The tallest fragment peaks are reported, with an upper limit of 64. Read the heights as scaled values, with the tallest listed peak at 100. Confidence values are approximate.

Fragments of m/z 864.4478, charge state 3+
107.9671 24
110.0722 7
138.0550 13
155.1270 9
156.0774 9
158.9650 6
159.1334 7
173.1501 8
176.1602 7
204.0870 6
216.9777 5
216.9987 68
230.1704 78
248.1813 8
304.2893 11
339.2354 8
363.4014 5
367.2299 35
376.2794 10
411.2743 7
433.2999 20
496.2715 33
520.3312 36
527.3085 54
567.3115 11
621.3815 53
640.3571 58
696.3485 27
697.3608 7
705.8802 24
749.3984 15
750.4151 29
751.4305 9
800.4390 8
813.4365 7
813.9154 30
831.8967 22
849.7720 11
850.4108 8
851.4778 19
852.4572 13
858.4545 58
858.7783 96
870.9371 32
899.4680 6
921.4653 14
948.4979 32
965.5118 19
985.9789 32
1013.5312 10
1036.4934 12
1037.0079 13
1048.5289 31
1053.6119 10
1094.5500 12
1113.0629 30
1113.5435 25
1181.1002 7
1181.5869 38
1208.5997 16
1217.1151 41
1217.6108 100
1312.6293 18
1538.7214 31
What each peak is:
376.2794 → y1 +K[TMT6plex]
433.2999 → y2 +G
520.3312 → y3 +S
621.3815 → y4 +T
750.4151 → y5 +E
851.4778 → y6 +T
965.5118 → y7 +N
1094.5500 → y8 +E
1181.5869 → y9 +S
1312.6293 → y10 +M
1538.7214 → y12 +PE
948.4979 → y13(2+) +K[TMT6plex]
1048.5289 → y15(2+) +AE
1113.0629 → y16(2+) +E
367.2299 → b1 +[TMT6plex]-H
496.2715 → b2 +E
567.3115 → b3 +A
696.3485 → b4 +E
1053.6119 → b5 +K[TMT6plex]
527.3085 → b5(2+)
640.3571 → b7(2+) +PE
705.8802 → b8(2+) +M
749.3984 → b9(2+) +S
813.9154 → b10(2+) +E
870.9371 → b11(2+) +N
921.4653 → b12(2+) +T
985.9789 → b13(2+) +E
1036.4934 → b14(2+) +T
697.3608 → b8-17(2+)
339.2354 → a1
858.4545 → parent-18(3+)
858.7783 → parent-17(3+)
110.0722 → imm(H)
230.1704 → whole tag
Putative IDs:
1. [TMT6plex]-HEAEK[TMT6plex]PEMSENTETSGK[TMT6plex] 99%
Matched intensity: 68%
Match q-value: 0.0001
Protein match: LIM domain and actin-binding protein 1 (Lima1, F1LR10)
Location: 170-186
Protein's organism: Rattus norvegicus
Observed mass: 2590.322 Da

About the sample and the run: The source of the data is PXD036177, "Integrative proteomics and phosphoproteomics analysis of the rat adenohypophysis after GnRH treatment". Origin (species): Rattus norvegicus. Sample details: material: adenohypophysis; multiplexed conditions: negative control and GnRH (gonadorelin) treated. Cleavage enzyme: trypsin. The measurements used Q Exactive HF as the mass spectrometer and HCD for fragmentation.